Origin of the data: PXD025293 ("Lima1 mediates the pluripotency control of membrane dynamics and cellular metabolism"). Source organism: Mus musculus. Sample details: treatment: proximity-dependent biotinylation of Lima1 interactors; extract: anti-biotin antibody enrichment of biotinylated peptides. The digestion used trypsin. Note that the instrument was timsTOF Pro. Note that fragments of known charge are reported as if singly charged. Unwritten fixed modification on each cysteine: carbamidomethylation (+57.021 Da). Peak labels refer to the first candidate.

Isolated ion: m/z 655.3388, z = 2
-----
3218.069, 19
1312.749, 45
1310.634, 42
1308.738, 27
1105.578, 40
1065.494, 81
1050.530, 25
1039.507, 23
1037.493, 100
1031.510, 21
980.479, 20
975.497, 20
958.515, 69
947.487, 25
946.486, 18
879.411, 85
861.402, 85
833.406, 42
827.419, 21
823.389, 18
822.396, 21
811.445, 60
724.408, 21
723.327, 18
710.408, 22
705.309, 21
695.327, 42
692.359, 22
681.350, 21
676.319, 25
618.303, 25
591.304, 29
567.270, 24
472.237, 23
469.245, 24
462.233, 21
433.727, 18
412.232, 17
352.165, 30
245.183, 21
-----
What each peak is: y2 (245.183) | b3 (352.165) | a6 (695.327) | b6-H2O (705.309) | b6 (723.327) | y6 (724.408) | y7 (811.445) | b7 (822.396) | b8-H2O (861.402) | b8 (879.411) | y8 (958.515) | a9 (1037.493) | b9 (1065.494) | y9 (1105.578)
Proposed sequence: GFFFSHVGWLL
Posterior probability: 99%
Alternatives: n/a
Chemical formula: C68H88N14O13
Calculated mass: 1308.6655 Da
Mass error: -1.9 ppm
Backbone bonds with an ion: 8 of 10
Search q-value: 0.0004
Stretches of unproven order: G1-F2